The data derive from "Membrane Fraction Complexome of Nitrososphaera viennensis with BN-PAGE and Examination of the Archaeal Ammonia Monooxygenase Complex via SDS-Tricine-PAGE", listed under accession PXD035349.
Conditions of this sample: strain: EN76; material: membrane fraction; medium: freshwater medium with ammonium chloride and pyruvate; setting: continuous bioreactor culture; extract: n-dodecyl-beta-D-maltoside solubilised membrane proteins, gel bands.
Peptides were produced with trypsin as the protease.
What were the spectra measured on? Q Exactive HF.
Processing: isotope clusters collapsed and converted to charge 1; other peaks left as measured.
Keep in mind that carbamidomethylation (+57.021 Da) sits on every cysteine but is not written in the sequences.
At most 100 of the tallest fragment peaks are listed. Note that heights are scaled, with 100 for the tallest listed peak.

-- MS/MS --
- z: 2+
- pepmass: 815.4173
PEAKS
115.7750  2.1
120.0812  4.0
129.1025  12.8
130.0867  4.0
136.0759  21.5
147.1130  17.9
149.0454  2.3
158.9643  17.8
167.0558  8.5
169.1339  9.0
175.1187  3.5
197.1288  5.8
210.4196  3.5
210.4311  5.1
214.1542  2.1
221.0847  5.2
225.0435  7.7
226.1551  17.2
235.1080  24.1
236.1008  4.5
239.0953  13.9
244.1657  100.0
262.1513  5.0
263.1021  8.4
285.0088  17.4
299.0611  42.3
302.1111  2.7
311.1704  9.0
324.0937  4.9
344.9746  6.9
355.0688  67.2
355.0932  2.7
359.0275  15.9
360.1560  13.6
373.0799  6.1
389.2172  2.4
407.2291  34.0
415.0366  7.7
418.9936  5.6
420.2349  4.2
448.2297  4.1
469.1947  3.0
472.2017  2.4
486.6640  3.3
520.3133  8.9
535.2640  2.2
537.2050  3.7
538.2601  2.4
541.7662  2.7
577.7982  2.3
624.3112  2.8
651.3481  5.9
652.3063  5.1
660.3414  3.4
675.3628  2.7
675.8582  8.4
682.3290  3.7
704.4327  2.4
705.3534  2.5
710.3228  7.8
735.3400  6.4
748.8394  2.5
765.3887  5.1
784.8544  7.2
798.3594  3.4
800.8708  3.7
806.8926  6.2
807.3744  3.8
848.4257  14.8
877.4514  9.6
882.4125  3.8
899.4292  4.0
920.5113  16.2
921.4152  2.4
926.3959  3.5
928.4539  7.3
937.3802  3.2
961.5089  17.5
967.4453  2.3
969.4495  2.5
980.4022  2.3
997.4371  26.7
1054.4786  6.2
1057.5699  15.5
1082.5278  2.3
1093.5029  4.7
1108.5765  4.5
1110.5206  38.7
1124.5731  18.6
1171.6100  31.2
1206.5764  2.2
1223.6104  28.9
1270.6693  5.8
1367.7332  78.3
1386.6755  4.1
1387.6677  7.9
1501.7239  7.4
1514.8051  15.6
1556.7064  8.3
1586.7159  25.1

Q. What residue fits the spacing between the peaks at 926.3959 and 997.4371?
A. The spacing comes out at 71.0412. That corresponds to alanine (A), residue mass 71.0371.

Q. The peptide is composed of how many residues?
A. 14 residues.

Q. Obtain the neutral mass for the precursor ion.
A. Neutral mass: 1628.820 Da; formula: (m/z − 1.00728) × 2.

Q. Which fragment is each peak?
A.
147.11: y1+ +K
244.17: y2+ +P
407.23: y3+ +Y
520.31: y4+ +I
704.43: y6+ +AI
920.51: y8+ +SE
1057.57: y9+ +H
1171.61: y10+ +N
1270.67: y11+ +V
1367.73: y12+ +P
1514.81: y13+ +F
263.10: b2+ +DF
360.16: b3+ +P
710.32: b6+ +VNH
926.40: b8+ +SE
997.44: b9+ +A
1110.52: b10+ +I
1223.61: b11+ +I
1386.68: b12+ +Y
129.10: y1-H2O+
130.09: y1-NH3+
226.16: y2-H2O+
389.22: y3-H2O+
577.80: y10-NH3++
675.36: y12-H2O++
675.86: y12-NH3++
980.40: b9-NH3+
1093.50: b10-NH3+
1206.58: b11-NH3+
235.11: a2+
682.33: a6+
969.45: a9+
1082.53: a10+
169.13: int(PV-CO)
197.13: int(PV)
311.17: int(PVN)
448.23: int(PVNH)
535.26: int(PVNHS)
120.08: immonium F
136.08: immonium Y

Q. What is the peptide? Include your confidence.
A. DFPVNHSEAIIYPK, 99%

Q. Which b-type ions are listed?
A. b2, b3, b6, b8, b9, b10, b11 and b12.

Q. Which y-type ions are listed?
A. y1, y2, y3, y4, y6, y8, y9, y10, y11, y12 and y13.

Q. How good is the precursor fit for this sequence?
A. The mass error is +0.1 ppm, as the calculated m/z is 815.4172.

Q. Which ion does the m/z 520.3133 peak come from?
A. At m/z 520.3133 the ion is y4+, which denotes the last 4 residues (IYPK), charge 1+.